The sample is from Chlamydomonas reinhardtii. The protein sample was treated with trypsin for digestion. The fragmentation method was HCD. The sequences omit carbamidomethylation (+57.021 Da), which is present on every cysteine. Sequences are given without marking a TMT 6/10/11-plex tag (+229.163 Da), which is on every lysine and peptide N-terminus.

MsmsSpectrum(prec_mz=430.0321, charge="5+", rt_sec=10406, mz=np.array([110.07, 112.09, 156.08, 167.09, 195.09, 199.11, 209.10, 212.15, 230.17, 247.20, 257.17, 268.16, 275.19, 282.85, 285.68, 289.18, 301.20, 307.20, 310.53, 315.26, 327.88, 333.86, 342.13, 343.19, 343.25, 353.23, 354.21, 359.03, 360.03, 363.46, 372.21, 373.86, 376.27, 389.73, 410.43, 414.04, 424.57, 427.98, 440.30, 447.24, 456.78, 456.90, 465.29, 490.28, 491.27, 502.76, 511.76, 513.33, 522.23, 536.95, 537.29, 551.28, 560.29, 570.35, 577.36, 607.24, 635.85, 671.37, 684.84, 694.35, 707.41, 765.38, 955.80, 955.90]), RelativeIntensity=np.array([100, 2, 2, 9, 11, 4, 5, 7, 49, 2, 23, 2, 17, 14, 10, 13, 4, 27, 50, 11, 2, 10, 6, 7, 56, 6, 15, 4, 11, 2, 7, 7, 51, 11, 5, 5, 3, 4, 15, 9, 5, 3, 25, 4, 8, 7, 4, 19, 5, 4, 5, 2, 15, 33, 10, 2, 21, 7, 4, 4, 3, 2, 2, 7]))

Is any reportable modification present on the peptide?
Yes. To report: phosphorylation on T6.

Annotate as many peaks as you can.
[(376.27, "y1"), (513.33, "y2"), (257.17, "y2(2+)"), (570.35, "y3"), (285.68, "y3(2+)"), (707.41, "y4"), (354.21, "y4(2+)"), (389.73, "y5(2+)"), (447.24, "y6(2+)"), (511.76, "y7(2+)"), (560.29, "y8(2+)"), (373.86, "y8(3+)"), (343.25, "b1"), (440.30, "b2"), (577.36, "b3"), (289.18, "b3(2+)"), (282.85, "b5(3+)"), (343.19, "b6(3+)"), (684.84, "b9(2+)"), (456.90, "b9(3+)"), (502.76, "y7-H2O(2+)"), (551.28, "y8-H2O(2+)"), (465.29, "b6-H3PO4(2+)"), (635.85, "b9-H3PO4(2+)"), (671.37, "b10-H3PO4(2+)"), (315.26, "a1"), (410.43, "prec-H3PO4(5+)"), (537.29, "prec(4+)"), (167.09, "int. HG-CO"), (195.09, "int. HG"), (209.10, "int. AH"), (342.13, "int. PED"), (607.24, "int. PEDAHG"), (110.07, "imm. H"), (112.09, "imm. R-NH3"), (230.17, "whole tag")]

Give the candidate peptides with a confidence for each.
LPHIRT(ph)PEDAHGHK (99%)

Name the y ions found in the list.
y1, y2, y3, y4, y5, y6, y7 and y8.

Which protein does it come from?
Uncharacterized protein (CHLRE_12g529700v5, A0A2K3D4Q8), residues 656 to 669.

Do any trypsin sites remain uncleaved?
The count is 1, after R5.